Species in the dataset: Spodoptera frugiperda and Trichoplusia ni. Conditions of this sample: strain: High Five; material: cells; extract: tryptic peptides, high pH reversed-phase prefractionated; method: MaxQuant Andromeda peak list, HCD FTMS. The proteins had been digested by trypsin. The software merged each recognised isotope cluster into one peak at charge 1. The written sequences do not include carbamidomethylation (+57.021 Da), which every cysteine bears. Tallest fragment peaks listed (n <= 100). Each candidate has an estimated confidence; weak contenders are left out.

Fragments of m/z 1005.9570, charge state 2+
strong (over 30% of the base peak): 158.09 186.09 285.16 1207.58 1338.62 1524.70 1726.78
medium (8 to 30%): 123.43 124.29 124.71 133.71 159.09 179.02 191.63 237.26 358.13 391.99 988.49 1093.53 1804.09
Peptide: NAVSDWMNSGESEETVKK 90%
Molecular formula: C83H131N23O33S
Theoretical neutral mass: 2009.9000 Da
Explained intensity: 68%
Backbone bonds with an ion: 6 of 17
Protein: 28S ribosomal protein S35, mitochondrial (LOC113508990, A0A7E5X5V2)
Observed mass: 2009.899 Da
Order not shown by the fragments: N1-A2, S4-D5, S9-K18
Fragment ions:
* 1093.53 = y10
* 1207.58 = y11
* 1338.62 = y12
* 1524.70 = y13
* 186.09 = b2
* 285.16 = b3
* 988.49 = y9-H2O
* 158.09 = a2
* 159.09 = imm(W)